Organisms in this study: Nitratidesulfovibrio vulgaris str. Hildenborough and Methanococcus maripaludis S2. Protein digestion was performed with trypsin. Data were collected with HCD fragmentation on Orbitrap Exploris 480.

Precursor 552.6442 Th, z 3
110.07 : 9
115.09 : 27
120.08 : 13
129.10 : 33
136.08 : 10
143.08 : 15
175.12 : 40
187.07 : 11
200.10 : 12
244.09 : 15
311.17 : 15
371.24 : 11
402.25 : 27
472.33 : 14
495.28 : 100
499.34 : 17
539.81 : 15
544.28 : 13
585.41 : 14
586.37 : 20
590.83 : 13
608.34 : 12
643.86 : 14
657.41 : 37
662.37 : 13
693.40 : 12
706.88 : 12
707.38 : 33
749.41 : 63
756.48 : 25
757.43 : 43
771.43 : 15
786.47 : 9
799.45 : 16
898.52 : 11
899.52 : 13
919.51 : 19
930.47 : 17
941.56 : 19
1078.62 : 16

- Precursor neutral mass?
  1654.911 Da, calculated as (m/z − 1.00728) × 3.

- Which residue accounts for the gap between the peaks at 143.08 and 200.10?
  The spacing comes out at 57.02. That corresponds to glycine (G), residue mass 57.02.

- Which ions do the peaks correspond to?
  y1 175.12, y4 472.33, y5 585.41, y9 941.56, y10 1078.62, y10++ 539.81, y11++ 608.34, y12++ 643.86, y13++ 693.40, y15++ 757.43, b2 143.08, b3 200.10, a2 115.09, immonium H 110.07

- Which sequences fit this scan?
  {"AAGAVAHHGNNALAILR": "firm, 99%"}
Likely also present: VNNKPVFVVASPVKR (3+), giving y4 499.34, y5 586.37, y6 657.41, y7 756.48, b7 799.45, b8 898.52